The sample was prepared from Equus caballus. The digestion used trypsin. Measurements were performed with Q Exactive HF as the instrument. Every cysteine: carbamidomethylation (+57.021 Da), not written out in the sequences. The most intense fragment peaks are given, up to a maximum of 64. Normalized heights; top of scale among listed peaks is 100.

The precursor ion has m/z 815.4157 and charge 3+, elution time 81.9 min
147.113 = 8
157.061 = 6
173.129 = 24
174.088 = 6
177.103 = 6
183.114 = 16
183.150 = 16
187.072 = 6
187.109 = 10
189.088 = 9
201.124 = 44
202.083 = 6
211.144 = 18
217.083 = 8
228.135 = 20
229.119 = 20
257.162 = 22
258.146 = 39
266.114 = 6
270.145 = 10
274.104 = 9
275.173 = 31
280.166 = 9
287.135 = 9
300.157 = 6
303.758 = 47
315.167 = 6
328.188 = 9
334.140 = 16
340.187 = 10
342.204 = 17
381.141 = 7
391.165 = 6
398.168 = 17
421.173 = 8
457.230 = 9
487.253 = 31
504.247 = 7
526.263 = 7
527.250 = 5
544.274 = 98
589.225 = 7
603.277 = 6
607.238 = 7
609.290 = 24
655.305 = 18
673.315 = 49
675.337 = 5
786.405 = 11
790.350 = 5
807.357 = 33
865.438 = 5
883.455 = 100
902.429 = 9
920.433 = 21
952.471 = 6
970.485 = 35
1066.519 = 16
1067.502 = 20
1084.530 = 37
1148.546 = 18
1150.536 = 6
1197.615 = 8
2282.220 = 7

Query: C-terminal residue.
Lysine (K).

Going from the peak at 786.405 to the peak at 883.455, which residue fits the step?
The peaks are 97.050 apart, matching proline (P) with residue mass 97.053.

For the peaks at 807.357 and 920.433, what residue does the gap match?
Observed difference: 113.076. Matching residue: leucine or isoleucine (L/I). Residue mass: 113.084.

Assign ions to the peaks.
147.11 (y1), 275.17 (y2), 487.25 (y4), 544.27 (y5), 673.32 (y6), 786.41 (y7), 883.46 (y8), 970.49 (y9), 1084.53 (y10), 1197.62 (y11), 201.12 (b2), 807.36 (b8), 920.43 (b9), 1148.55 (b11), 257.16 (y2-18), 258.15 (y2-17), 526.26 (y5-18), 527.25 (y5-17), 655.31 (y6-18), 865.44 (y8-18), 952.47 (y9-18), 1066.52 (y10-18), 1067.50 (y10-17), 183.11 (b2-18), 270.15 (b3-18), 603.28 (b6-18), 902.43 (b9-18), 173.13 (a2), 174.09 (int(NS-28)), 183.15 (int(PL-28)), 187.07 (int(EG)), 189.09 (int(TS)), 202.08 (int(NS)), 211.14 (int(PL)), 217.08 (int(SE)), 228.14 (int(LN)), 229.12 (int(DI)), 274.10 (int(SEG)), 300.16 (int(ADI)), 315.17 (int(LNS)), 328.19 (int(LDV)), 334.14 (int(EGF)), 340.19 (int(PLE)), 342.20 (int(DIL)), 391.17 (int(GFAD)), 398.17 (int(GPDQ)), 421.17 (int(SEGF)), 457.23 (int(DILD)), 609.29 (int(PLEGPD))

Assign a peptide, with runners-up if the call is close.
- VTSEGFADILDVLNSPLEGPDQK, probability 99%

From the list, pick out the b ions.
b2, b8, b9 and b11.

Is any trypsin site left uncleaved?
It has none.